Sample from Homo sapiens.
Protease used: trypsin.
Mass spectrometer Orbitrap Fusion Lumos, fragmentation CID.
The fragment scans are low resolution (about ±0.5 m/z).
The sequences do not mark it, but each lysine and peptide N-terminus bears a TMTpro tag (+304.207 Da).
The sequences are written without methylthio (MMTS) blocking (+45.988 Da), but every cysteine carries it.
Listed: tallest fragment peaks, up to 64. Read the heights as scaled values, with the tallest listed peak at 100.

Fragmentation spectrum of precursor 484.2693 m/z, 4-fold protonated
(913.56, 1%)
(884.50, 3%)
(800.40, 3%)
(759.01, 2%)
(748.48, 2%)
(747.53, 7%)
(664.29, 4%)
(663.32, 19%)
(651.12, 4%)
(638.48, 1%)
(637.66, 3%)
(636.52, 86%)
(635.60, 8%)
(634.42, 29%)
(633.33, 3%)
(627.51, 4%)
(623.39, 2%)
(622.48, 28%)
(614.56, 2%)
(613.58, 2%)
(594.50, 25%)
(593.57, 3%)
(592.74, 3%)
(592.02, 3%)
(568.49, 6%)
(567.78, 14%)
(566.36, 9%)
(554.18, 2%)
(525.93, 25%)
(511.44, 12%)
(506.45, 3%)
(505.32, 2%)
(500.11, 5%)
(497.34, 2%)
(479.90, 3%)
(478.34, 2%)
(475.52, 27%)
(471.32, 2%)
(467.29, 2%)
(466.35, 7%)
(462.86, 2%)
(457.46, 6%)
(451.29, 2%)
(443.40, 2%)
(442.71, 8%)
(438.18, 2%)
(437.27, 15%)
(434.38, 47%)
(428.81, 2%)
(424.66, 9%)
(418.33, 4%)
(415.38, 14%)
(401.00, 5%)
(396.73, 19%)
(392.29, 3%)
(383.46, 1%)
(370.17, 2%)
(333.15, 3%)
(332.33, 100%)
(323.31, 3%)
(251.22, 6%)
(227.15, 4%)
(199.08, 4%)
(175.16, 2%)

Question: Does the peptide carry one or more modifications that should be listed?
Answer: None.

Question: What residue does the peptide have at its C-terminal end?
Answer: The residue is arginine (R).

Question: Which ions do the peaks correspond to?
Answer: 175.16 y1 +R; 437.27 y3 +YV; 566.36 y4 +E; 663.32 y5 +P; 332.33 y5++; 800.40 y6 +H; 913.56 y7 +L; 457.46 y7++; 525.93 y8++ +H; 594.50 y9++ +H; 396.73 y9+++; 651.12 y10++ +I; 434.38 y10+++; 759.01 y12++ +SE; 418.33 b1 +L; 505.32 b2 +S; 634.42 b3 +E; 747.53 b4 +I; 884.50 b5 +H; 442.71 b5++; 511.44 b6++ +H; 567.78 b7++ +L; 636.52 b8++ +H; 424.66 b8+++; 438.18 y3 iso1; 635.60 b3 iso1; 664.29 y5 iso1; 748.48 b4 iso1

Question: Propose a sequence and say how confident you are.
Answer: LSEIHHLHPEYVR [high, 99%]

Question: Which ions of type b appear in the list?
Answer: b1, b2, b3, b4, b5, b6, b7 and b8.

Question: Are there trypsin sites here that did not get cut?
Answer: None.

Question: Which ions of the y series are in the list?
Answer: y1, y3, y4, y5, y6, y7, y8, y9, y10 and y12.